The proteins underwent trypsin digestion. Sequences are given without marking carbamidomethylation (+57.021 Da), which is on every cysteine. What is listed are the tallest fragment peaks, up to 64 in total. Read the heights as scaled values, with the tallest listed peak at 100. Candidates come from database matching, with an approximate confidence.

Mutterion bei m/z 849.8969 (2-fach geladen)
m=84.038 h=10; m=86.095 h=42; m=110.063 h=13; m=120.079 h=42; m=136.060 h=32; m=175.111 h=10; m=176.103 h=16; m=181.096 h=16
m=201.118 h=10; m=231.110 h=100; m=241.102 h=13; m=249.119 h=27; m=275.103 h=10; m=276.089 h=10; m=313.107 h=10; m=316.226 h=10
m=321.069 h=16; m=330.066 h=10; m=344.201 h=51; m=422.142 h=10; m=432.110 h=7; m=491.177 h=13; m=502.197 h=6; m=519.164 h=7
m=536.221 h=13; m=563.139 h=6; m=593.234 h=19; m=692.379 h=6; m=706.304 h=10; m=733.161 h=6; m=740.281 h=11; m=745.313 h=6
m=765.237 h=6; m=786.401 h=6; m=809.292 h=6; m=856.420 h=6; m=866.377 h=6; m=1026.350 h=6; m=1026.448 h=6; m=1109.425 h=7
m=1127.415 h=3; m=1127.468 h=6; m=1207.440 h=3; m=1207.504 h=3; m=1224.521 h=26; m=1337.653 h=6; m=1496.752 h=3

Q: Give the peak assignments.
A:
* 536.221 = y4+
* 593.234 = y5+ +G
* 706.304 = y6+ +L
* 866.377 = y7+ +C
* 1026.350 = y8+ +C
* 1127.415 = y9+ +T
* 1224.521 = y10+ +P
* 249.119 = b2+ +FT
* 519.164 = y4-NH3+
* 1109.425 = y9-H2O+
* 1207.440 = y10-NH3+
* 231.110 = b2-H2O+
* 344.201 = b3-H2O+
* 321.069 = CC internal
* 491.177 = CCLG internal
* 86.095 = imm L/I
* 120.079 = imm F

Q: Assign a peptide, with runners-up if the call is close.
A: FTLLPTCCLGNCDK (near certain)

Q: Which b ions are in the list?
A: b2.

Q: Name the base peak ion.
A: m/z 231.110 is b2-H2O+: the first 2 residues (FT), charge 1+ after loss of water.

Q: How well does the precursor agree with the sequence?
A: From the calculated m/z, 849.8860, an error of +12.8 ppm follows.